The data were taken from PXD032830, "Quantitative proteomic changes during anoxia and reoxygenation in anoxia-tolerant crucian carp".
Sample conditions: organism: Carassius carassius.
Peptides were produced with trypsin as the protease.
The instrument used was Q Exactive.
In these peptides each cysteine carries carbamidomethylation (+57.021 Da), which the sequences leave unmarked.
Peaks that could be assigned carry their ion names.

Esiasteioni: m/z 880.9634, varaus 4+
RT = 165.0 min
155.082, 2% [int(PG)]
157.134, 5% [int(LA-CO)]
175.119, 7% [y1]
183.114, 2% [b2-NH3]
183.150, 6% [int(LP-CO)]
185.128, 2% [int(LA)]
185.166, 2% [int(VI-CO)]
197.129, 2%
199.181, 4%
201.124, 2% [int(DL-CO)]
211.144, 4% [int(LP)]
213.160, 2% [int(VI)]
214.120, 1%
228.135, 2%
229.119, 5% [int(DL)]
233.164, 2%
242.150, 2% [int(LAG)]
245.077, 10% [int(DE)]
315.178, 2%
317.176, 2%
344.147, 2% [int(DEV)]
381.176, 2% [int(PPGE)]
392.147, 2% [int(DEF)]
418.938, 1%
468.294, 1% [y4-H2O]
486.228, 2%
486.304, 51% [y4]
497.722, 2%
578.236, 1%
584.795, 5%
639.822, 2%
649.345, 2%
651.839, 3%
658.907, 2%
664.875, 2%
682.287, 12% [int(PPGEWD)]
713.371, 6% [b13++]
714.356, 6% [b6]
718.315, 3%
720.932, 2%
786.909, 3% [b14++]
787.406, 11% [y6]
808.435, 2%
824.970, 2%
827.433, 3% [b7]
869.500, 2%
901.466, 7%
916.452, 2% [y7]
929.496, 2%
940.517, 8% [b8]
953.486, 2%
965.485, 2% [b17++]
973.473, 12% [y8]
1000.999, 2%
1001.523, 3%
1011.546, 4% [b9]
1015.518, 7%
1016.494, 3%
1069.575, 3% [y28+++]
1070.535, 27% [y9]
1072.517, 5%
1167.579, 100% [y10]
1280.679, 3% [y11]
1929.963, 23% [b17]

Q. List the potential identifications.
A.
- AKDRQDLLAGIDEFLDEVIVLPPGEWDPTIR [99%]

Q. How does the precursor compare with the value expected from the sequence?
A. The calculated value is m/z 880.9635, and the resulting error is -0.1 ppm.

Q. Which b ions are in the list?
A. b6, b7, b8, b9, b13, b14 and b17.

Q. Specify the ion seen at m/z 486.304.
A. Assignment for m/z 486.304: y4, i.e. the last 4 residues (PTIR), charge 1+.

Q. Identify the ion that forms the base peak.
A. The signal at m/z 1167.579 corresponds to y10, namely the last 10 residues (PPGEWDPTIR), charge 1+.